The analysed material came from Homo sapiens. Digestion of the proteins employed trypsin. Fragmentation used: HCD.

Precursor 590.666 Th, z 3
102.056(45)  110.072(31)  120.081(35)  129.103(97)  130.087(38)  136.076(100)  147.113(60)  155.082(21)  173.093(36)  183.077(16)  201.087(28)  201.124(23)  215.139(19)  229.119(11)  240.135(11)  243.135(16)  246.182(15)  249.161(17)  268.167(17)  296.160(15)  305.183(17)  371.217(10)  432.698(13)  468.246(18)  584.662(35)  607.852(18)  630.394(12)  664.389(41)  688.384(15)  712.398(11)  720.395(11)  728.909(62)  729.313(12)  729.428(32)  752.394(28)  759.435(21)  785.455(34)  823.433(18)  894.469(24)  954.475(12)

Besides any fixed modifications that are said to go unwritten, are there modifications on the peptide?
No, there is none to report.

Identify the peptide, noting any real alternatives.
EAIELREAVEQQKVK (0.99)

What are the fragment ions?
102.06: a(1) | 129.10: y(1)-H2O | 130.09: y(1)-NH3 | 147.11: y(1) | 173.09: a(2) | 183.08: b(2)-H2O | 201.09: b(2) | 201.12: internal VE-CO | 215.14: internal IE-CO | 229.12: internal VE | 243.14: internal IE | 246.18: y(2) | 296.16: b(3)-H2O | 371.22: y(6)-H2O++ | 584.66: parent-H2O+++ | 607.85: y(10)++ | 630.39: y(5) | 664.39: y(11)++ | 712.40: b(6) | 720.40: y(12)-NH3++ | 728.91: y(12)++ | 759.44: y(6) | 785.46: y(13)++ | 823.43: b(7)-H2O | 894.47: b(8)-H2O

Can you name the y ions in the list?
y1, y2, y5, y6, y10, y11, y12 and y13.

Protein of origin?
Ribosome-binding protein 1 (RRBP1, Q9P2E9), residues 1002 to 1016.

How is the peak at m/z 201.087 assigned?
The ion b(2) accounts for m/z 201.087: the first 2 residues (EA), charge 1+.

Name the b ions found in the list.
b2 and b6.